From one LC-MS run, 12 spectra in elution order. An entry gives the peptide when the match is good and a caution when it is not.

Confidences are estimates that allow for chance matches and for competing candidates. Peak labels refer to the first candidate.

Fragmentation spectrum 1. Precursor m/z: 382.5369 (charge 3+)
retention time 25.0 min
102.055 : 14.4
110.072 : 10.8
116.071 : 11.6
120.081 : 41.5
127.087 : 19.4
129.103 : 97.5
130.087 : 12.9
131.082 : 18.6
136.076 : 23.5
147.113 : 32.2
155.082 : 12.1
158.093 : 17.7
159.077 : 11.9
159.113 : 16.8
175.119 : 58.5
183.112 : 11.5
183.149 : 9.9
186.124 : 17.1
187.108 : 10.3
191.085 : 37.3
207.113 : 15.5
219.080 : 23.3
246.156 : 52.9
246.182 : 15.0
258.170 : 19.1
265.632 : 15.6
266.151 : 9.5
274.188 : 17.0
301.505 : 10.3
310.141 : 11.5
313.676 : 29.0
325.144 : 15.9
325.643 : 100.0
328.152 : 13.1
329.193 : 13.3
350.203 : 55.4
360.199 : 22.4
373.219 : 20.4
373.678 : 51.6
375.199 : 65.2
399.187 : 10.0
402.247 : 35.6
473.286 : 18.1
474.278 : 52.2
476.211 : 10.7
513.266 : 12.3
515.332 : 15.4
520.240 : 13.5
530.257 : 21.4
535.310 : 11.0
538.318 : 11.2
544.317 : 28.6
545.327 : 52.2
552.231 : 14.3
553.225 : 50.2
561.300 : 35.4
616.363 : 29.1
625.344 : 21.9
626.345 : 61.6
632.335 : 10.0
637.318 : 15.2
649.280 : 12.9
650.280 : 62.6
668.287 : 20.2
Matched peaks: {"Imm-E": 102.055, "y1-NH3": 158.093, "y1": 175.119, "b2": 186.124, "y2": 246.156, "b3-NH3": 266.151, "y3": 375.199, "b5": 513.266, "y5": 561.300, "y6": 632.335}
Best match: GKPTEASVEAR selected as M+1
Chance of being right: 99%
Chemical formula: C47H81N15O18; Monoisotopic mass: 1143.5884 Da; Cleavages seen: 6 of 10; Organism: Gallus gallus; Neutral mass: 1144.589 Da (M+1 peak)

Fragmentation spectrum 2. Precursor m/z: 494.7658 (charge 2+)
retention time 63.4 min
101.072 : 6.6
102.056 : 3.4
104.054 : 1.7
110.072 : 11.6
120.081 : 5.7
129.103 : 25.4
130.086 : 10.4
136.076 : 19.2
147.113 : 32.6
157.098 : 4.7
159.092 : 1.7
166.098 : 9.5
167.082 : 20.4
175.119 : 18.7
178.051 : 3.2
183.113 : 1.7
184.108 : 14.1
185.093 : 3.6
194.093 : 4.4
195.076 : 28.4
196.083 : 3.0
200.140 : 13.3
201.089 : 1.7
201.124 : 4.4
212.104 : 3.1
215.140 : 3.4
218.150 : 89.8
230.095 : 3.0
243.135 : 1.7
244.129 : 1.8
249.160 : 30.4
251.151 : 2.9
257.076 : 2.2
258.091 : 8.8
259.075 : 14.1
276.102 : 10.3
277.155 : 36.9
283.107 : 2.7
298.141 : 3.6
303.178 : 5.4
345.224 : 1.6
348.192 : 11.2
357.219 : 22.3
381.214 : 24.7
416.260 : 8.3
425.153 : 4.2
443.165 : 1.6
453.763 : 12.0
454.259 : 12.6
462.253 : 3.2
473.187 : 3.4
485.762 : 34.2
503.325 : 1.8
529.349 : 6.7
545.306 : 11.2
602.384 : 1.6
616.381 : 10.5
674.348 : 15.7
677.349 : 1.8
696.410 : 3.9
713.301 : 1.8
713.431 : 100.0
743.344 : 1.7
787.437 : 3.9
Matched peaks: {"a1": 101.072, "Imm-M": 104.054, "y1": 175.119, "b2-CH4SO": 212.104, "b2-H2O": 258.091, "b2-NH3": 259.075, "b2": 276.102, "y2": 303.178, "y6 2+": 357.219, "y3": 416.260, "b4-NH3": 443.165, "precursor-H2O 2+": 485.762, "y4": 529.349, "y5": 616.381, "y6-NH3": 696.410, "y6": 713.431}
Best match: QM(+15.99)PSLLQR
Chance of being right: 99%
Chemical formula: C41H73N13O13S; Monoisotopic mass: 987.5172 Da; Cleavages seen: 6 of 7; Organism: Gallus gallus; Neutral mass: 987.517 Da

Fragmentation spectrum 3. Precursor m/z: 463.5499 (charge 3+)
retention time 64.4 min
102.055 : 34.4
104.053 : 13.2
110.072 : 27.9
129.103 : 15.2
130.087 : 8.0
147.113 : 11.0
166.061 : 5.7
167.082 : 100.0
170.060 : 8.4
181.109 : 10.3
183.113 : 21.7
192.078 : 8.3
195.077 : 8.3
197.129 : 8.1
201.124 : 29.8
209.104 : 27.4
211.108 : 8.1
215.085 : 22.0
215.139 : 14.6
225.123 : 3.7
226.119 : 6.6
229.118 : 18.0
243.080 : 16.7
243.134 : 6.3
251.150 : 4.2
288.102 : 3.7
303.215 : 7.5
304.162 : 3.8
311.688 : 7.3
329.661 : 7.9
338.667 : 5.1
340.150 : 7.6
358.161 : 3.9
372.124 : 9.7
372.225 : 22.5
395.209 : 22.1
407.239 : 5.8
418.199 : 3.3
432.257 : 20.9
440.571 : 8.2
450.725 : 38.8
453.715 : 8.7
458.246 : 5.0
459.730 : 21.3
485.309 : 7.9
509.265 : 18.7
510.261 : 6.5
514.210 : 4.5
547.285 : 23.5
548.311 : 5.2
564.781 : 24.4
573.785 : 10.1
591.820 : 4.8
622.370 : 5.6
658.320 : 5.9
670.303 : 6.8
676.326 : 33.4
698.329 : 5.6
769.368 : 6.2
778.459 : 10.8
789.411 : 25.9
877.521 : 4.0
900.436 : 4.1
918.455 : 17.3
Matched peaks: {"a1": 102.055, "Imm-M": 104.053, "y1-H2O": 129.103, "y1-NH3": 130.087, "y1": 147.113, "E(-18.01)V-CO internal": 183.113, "VE-CO internal": 201.124, "E(-18.01)V internal": 211.108, "EL-CO internal": 215.139, "EL-H2O internal": 225.123, "VE internal": 229.118, "b2-H2O": 243.080, "EL internal": 243.134, "y2": 303.215, "y5-H2O 2+": 329.661, "y5 2+": 338.667, "E(-18.01)VE internal": 340.150, "LED internal": 358.161, "b3": 372.124, "y6 2+": 395.209, "y3": 432.257, "y7-H2O 2+": 450.725, "y7 2+": 459.730, "y8 2+": 509.265, "y4": 547.285, "y9 2+": 564.781, "y5-H2O": 658.320, "y5": 676.326, "y6": 789.411, "y7-H2O": 900.436, "y7": 918.455}
Best match: EME(-18.01)VELEDERK
Chance of being right: 65%
Competing matches: E(-18.01)MEVELEDERK (20%)
Same sequence; the site is what is uncertain.
Organism: Gallus gallus; Neutral mass: 1387.628 Da

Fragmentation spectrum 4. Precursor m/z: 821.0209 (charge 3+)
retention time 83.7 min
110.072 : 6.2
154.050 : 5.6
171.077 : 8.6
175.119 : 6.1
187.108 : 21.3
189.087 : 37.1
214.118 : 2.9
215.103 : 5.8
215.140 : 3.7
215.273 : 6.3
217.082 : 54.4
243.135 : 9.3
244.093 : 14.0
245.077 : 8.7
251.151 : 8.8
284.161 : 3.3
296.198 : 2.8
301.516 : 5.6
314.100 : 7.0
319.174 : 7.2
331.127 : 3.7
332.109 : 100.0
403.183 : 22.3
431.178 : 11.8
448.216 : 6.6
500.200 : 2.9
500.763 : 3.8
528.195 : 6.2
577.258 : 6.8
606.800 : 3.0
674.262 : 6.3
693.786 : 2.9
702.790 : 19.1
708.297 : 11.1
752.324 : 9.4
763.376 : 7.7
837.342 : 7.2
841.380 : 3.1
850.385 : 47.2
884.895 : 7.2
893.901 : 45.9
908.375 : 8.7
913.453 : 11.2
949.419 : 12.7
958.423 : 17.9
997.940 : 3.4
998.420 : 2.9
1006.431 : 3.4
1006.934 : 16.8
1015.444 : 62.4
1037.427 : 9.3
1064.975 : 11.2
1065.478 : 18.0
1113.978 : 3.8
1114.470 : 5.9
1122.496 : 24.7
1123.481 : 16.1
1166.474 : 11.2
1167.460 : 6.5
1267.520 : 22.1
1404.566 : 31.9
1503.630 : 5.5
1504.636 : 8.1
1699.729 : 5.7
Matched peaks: {"Imm-H": 110.072, "y1": 175.119, "DV-CO internal": 187.108, "a2": 189.087, "VN internal": 214.118, "DV internal": 215.103, "b2": 217.082, "NE internal": 244.093, "ED internal": 245.077, "SPV internal": 284.161, "PVV internal": 296.198, "b3-H2O": 314.100, "y3": 319.174, "NES internal": 331.127, "b3": 332.109, "a4": 403.183, "b4": 431.178, "y4": 448.216, "b5-NH3": 528.195, "y5": 577.258, "b6": 674.262, "y12-H2O 2+": 693.786, "y12 2+": 702.790, "y6": 708.297, "y13 2+": 752.324, "y7": 837.342, "y15-H2O 2+": 841.380, "y15 2+": 850.385, "y16-H2O 2+": 884.895, "y16 2+": 893.901, "y8": 908.375, "y17-H2O 2+": 949.419, "y17 2+": 958.423, "b18-NH3 2+": 998.420, "y18-H2O 2+": 1006.431, "b18 2+": 1006.934, "y18 2+": 1015.444, "y9": 1037.427, "y19 2+": 1064.975, "y19 2+ iso1": 1065.478, "y20-NH3 2+": 1113.978, "y20-NH3 2+ iso1": 1114.470, "y20 2+": 1122.496, "y10": 1166.474, "y11": 1267.520, "y12": 1404.566, "y13": 1503.630, "y13 iso1": 1504.636}
Best match: SEDVNESPVVHTEEAEMEESGR selected as M+1
Chance of being right: 99%
Chemical formula: C98H154N28O44S; Monoisotopic mass: 2459.0394 Da; Cleavages seen: 18 of 21; Organism: Gallus gallus; Neutral mass: 2460.041 Da (M+1 peak)

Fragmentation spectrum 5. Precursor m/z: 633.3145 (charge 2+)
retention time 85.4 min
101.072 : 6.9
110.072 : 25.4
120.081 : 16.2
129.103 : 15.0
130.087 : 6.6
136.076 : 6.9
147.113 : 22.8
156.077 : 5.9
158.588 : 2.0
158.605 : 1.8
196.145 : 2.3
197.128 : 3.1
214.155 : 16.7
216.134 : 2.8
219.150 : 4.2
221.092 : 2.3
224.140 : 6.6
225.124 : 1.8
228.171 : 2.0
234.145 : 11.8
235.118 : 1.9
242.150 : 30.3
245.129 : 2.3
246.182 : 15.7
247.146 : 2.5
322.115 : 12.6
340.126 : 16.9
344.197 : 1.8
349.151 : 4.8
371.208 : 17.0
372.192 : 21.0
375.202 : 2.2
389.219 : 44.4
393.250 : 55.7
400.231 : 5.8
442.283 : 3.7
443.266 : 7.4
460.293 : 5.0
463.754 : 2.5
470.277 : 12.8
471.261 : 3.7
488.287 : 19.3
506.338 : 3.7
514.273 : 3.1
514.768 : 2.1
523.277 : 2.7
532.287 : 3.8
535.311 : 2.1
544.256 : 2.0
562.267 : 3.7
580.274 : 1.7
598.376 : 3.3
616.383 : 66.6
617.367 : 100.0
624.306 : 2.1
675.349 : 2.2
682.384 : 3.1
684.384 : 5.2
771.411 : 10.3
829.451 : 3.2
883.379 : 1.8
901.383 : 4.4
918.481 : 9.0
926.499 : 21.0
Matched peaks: {"Imm-H": 110.072, "Imm-F": 120.081, "y1-H2O": 129.103, "y1-NH3": 130.087, "y1": 147.113, "y2-H2O": 216.134, "y2": 234.145, "b3-H2O": 322.115, "b3": 340.126, "y8 2+": 463.754, "y9-H2O 2+": 523.277, "y9 2+": 532.287, "y5": 535.311, "PFFST internal": 580.274, "precursor-H2O 2+": 624.306, "y6": 682.384, "y7": 829.451, "b8-H2O": 901.383, "y8": 926.499}
Best match: SDHPFFSTISK
Chance of being right: 99%
Chemical formula: C58H84N14O18; Monoisotopic mass: 1264.6088 Da; Cleavages seen: 7 of 10; Organism: Gallus gallus; Neutral mass: 1264.614 Da

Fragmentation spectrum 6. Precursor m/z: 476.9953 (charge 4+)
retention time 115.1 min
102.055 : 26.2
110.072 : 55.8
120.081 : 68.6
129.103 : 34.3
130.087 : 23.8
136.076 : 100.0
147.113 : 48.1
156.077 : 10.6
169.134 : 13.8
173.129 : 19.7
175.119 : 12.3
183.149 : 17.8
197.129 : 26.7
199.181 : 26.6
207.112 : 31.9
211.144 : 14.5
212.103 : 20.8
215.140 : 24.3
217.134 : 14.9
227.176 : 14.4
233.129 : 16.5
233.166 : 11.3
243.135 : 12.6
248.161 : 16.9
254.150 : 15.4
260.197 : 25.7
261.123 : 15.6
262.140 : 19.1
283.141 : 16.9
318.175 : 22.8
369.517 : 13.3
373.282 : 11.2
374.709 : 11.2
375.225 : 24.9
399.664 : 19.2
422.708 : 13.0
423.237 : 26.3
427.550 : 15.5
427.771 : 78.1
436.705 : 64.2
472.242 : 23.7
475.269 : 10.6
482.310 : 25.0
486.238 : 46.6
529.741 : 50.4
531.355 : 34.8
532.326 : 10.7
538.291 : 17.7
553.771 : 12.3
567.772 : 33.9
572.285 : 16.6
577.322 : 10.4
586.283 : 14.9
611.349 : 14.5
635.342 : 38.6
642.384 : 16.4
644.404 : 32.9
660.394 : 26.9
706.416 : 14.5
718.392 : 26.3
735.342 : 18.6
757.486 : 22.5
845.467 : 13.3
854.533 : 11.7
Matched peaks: {"Imm-E": 102.055, "Imm-H": 110.072, "Imm-F": 120.081, "y1-H2O": 129.103, "y1-NH3": 130.087, "Imm-Y": 136.076, "y1": 147.113, "a2": 233.166, "y2": 262.140, "y5 2+": 318.175, "y3": 375.225, "b8 2+": 529.741, "y4": 538.291, "b9 2+": 586.283, "y5": 635.342}
Best match: FLHC(+57.02)AEK(+57.02)DLVPYLDK
Chance of being right: 45%
Competing matches: FLH(+57.02)C(+57.02)AEKDLVPYLDK (20%); FLHC(+57.02)AE(+57.02)KDLVPYLDK (5%); something unlisted (30%)
Same sequence; the site is what is uncertain.
Neutral mass: 1903.952 Da

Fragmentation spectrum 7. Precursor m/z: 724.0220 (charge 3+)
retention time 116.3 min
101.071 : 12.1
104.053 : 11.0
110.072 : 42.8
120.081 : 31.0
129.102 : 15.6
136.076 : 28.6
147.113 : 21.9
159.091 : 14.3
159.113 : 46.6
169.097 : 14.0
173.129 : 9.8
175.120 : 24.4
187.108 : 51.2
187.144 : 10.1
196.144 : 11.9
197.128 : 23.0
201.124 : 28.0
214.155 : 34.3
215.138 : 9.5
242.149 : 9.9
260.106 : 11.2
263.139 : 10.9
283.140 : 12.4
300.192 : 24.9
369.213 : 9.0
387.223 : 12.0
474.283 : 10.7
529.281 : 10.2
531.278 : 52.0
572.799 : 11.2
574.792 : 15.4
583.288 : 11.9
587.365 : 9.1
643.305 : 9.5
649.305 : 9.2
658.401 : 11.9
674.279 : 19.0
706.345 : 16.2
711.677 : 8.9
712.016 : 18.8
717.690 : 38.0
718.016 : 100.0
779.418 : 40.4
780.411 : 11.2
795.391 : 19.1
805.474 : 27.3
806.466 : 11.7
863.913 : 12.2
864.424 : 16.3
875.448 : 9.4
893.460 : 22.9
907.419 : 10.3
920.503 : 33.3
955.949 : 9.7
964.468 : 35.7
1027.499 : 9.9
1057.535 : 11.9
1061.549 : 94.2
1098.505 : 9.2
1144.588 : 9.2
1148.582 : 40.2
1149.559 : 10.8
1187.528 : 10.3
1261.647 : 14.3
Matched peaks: {"a1": 101.071, "Imm-H": 110.072, "Imm-F": 120.081, "Imm-W": 159.091, "y1": 175.120, "a2": 214.155, "b2": 242.149, "y3": 474.283, "y8 2+": 529.281, "y9 2+": 572.799, "y4": 587.365, "y16 3+": 643.305, "b6-H2O": 649.305, "y5": 658.401, "b12-NH3 2+": 674.279, "precursor-H2O 3+": 717.690, "precursor-NH3 3+": 718.016, "y13 2+": 795.391, "y6": 805.474, "y14 2+": 863.913, "y15 2+": 907.419, "y7": 920.503, "y16-NH3 2+": 955.949, "y16 2+": 964.468, "y9": 1144.588}
Best match: QINSHSQTESHDFALLWR selected as M+1
Chance of being right: 99%
Chemical formula: C95H141N29O30; Monoisotopic mass: 2168.0399 Da; Cleavages seen: 12 of 17; Organism: Gallus gallus; Neutral mass: 2169.044 Da (M+1 peak)

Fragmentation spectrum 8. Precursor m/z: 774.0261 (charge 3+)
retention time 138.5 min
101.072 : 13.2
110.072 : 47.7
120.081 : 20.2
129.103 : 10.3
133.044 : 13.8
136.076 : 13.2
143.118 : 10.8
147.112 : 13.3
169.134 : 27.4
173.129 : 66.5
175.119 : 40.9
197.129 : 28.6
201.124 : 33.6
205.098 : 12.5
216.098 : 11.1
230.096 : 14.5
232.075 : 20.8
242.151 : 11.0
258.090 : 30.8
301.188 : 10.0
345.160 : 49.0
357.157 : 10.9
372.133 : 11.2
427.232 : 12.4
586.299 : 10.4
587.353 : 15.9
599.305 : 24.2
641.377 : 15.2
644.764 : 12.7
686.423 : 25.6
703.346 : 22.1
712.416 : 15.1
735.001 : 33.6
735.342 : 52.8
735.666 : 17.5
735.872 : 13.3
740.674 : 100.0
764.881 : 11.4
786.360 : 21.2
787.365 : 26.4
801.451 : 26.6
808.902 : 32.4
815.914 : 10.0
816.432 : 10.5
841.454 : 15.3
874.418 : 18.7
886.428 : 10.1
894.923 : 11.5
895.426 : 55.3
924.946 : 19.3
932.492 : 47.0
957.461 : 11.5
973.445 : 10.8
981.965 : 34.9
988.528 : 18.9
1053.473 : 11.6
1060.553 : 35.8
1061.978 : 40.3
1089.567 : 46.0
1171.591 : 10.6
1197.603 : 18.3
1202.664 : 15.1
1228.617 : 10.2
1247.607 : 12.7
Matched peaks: {"Imm-Q": 101.072, "Imm-H": 110.072, "Imm-F": 120.081, "Imm-C(cam)": 133.044, "a2": 169.134, "y1": 175.119, "b2": 197.129, "b3": 357.157, "PC(+57.02)N internal": 372.133, "y5": 587.353, "y10 2+": 599.305, "y6": 686.423, "y19 3+": 740.674, "y7": 801.451, "y14 2+": 808.902, "y15 2+": 874.418, "y16 2+": 924.946, "y8": 932.492, "y17-NH3 2+": 973.445, "y17 2+": 981.965, "y18-NH3 2+": 1053.473, "y9": 1060.553, "y18 2+": 1061.978, "y10": 1197.603}
Best match: VPC(+57.02)NTMFGSQHQMDVALLDR selected as M+1
Chance of being right: 99%
Chemical formula: C97H155N29O31S3; Monoisotopic mass: 2318.0606 Da; Cleavages seen: 13 of 19; Organism: Gallus gallus; Neutral mass: 2319.056 Da (M+1 peak)

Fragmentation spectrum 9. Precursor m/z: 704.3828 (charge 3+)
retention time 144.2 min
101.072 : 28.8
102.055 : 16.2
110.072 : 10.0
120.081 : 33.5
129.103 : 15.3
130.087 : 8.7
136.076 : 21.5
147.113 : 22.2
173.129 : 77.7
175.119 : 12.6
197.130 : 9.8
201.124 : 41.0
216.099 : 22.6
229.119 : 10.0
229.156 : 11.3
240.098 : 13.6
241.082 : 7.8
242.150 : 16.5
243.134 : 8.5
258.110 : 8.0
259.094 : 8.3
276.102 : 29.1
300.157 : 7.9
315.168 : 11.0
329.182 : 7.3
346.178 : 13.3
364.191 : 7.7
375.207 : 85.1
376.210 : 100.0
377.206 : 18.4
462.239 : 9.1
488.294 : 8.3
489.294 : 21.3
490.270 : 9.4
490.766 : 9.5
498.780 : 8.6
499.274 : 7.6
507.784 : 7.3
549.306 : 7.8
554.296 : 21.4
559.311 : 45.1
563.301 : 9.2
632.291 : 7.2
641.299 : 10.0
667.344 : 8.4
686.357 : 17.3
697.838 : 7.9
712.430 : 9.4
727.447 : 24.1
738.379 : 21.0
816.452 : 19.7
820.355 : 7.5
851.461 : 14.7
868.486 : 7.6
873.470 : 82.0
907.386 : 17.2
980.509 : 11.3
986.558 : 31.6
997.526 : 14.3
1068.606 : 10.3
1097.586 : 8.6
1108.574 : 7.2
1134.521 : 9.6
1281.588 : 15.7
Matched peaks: {"a1": 101.072, "Imm-E": 102.055, "y1-H2O": 129.103, "y1-NH3": 130.087, "y1": 147.113, "y2-NH3": 229.156, "b2-NH3": 240.098, "LGGS internal": 315.168, "b8-H2O 2+": 490.270, "b8 2+": 499.274, "y11-NH3 2+": 549.306, "b9-H2O 2+": 554.296, "y5": 559.311, "b9 2+": 563.301, "b5-NH3": 667.344, "b6-NH3": 738.379, "y8": 816.452, "b7-NH3": 851.461, "b7": 868.486, "y9": 873.470, "b8-NH3": 980.509, "y10": 986.558, "b8": 997.526, "y11-NH3": 1097.586, "b9-NH3": 1108.574}
Best match: QQLK(+57.02)EALEQLGGSLPESVK
Chance of being right: 35%
Competing matches: something unlisted (65%)
Neutral mass: 2110.127 Da

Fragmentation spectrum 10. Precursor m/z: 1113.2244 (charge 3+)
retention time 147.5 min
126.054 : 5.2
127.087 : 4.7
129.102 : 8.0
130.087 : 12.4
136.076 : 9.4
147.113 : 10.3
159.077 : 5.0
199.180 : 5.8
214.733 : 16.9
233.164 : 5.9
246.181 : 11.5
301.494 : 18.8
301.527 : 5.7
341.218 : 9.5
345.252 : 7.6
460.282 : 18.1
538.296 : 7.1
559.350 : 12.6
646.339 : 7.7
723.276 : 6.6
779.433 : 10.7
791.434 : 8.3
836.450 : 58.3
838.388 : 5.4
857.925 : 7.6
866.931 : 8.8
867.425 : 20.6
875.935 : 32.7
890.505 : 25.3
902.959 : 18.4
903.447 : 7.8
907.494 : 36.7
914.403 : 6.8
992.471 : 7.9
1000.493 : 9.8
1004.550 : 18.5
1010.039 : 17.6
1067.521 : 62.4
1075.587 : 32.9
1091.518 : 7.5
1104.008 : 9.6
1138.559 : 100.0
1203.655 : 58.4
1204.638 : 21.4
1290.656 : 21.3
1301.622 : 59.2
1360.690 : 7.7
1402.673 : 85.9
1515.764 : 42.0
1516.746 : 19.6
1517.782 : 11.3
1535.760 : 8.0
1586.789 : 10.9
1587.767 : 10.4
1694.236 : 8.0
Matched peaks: {"y1-H2O": 129.102, "y1-NH3": 130.087, "Imm-Y": 136.076, "y1": 147.113, "TG internal": 159.077, "a2": 199.180, "y2": 246.181, "y3": 345.252, "y4": 460.282, "b11 2+": 538.296, "y5": 559.350, "y7": 779.433, "b8": 791.434, "y8": 836.450, "b18-H2O 2+": 866.931, "b18-NH3 2+": 867.425, "b18 2+": 875.935, "b9": 890.505, "b19-NH3 2+": 902.959, "y9": 907.494, "b10": 1004.550, "y10": 1067.521, "b11": 1075.587, "y11": 1138.559, "b12": 1203.655, "b13": 1290.656, "y12": 1301.622, "b14-NH3": 1360.690, "y13": 1402.673, "y14": 1515.764, "b16-H2O": 1517.782, "b16": 1535.760, "y15": 1586.789}
Best match: LLLAHGADVNAQSSTGNTALTYAC(+57.02)AGGYVDVVK selected as M+1
Chance of being right: 98%
Chemical formula: C144H230N40O49S; Monoisotopic mass: 3335.6456 Da; Cleavages seen: 21 of 32; Organism: Gallus gallus; Neutral mass: 3336.651 Da (M+1 peak)

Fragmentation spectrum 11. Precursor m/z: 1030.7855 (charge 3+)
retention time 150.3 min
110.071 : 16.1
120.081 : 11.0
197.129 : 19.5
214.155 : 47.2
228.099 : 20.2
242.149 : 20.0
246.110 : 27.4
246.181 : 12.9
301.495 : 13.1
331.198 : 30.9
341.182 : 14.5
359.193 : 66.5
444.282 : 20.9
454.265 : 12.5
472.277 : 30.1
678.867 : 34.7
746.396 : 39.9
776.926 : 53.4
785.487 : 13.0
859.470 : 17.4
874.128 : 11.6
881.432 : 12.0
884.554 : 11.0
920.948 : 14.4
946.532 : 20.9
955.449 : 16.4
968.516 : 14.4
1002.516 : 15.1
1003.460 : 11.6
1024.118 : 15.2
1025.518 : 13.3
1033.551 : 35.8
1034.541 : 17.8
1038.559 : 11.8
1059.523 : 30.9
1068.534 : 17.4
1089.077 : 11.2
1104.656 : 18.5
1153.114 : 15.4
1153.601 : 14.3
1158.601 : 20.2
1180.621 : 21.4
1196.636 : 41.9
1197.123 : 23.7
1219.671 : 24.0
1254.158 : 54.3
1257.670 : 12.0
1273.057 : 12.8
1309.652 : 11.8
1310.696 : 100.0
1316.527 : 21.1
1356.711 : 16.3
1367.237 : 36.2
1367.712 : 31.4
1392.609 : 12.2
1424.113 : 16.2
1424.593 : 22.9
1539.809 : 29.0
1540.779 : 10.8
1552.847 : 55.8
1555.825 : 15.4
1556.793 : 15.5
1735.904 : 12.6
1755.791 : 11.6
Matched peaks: {"Imm-H": 110.071, "Imm-F": 120.081, "a2": 214.155, "b2": 242.149, "y7": 746.396, "y8": 859.470, "precursor-H2O 3+": 1024.118, "y10": 1033.551, "y11": 1180.621, "y12": 1309.652, "b12-NH3": 1316.527, "y26 2+": 1424.113, "y16": 1755.791}
Best match: QLSESGFC(+57.02)TGHEPDSM(+15.99)EFSSLGGWVATR selected as M+2
Chance of being right: 90%
Chemical formula: C131H194N36O47S2; Monoisotopic mass: 3087.3339 Da; Cleavages seen: 7 of 27; Organism: Gallus gallus; Neutral mass: 3089.335 Da (M+2 peak)

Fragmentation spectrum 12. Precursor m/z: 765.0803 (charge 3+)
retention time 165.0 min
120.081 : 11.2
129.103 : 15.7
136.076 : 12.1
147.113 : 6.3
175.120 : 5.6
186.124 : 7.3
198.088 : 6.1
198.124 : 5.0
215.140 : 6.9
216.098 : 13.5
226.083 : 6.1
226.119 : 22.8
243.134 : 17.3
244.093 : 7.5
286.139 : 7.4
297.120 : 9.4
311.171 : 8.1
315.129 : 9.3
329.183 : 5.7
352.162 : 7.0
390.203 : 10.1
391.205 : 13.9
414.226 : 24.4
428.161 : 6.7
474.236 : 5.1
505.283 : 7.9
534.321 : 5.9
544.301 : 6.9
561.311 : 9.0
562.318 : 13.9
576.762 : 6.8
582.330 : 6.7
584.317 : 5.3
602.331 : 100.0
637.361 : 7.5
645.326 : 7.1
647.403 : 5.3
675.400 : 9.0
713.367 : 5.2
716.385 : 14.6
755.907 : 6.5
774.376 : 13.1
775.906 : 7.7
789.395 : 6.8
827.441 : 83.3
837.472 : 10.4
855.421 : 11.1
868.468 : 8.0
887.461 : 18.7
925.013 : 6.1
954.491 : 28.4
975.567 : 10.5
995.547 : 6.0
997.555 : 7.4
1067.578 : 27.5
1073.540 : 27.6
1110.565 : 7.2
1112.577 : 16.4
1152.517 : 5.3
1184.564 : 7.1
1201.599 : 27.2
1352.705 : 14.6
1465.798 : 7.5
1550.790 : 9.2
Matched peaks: {"Imm-F": 120.081, "y1-H2O": 129.103, "y1": 147.113, "b2-H2O": 226.119, "GEV internal": 286.139, "AGLS internal": 329.183, "y7 2+": 414.226, "y4": 505.283, "b6": 582.330, "y5": 602.331, "y6-NH3": 713.367, "y7": 827.441, "b9": 855.421, "b10": 954.491, "y9": 997.555, "b11": 1067.578, "y10": 1112.577, "b14": 1352.705, "b15": 1465.798}
Best match: KDPAGLSGEVLIDGIPQPPNFK selected as M+1
Chance of being right: 99%
Chemical formula: C104H166N26O32; Monoisotopic mass: 2291.2161 Da; Cleavages seen: 11 of 21; Neutral mass: 2292.219 Da (M+1 peak)

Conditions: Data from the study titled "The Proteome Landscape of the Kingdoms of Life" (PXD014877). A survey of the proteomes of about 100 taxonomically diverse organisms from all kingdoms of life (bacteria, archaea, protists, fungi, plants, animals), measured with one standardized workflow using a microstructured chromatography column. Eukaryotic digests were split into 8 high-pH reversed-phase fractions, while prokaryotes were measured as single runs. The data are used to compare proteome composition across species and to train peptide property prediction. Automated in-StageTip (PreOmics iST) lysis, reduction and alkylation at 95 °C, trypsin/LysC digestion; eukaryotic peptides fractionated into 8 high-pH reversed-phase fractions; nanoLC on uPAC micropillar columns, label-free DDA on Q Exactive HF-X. The sample: organism: Gallus gallus; fraction: high-pH fraction 7. The proteins had been digested by trypsin. Fragmentation | HCD.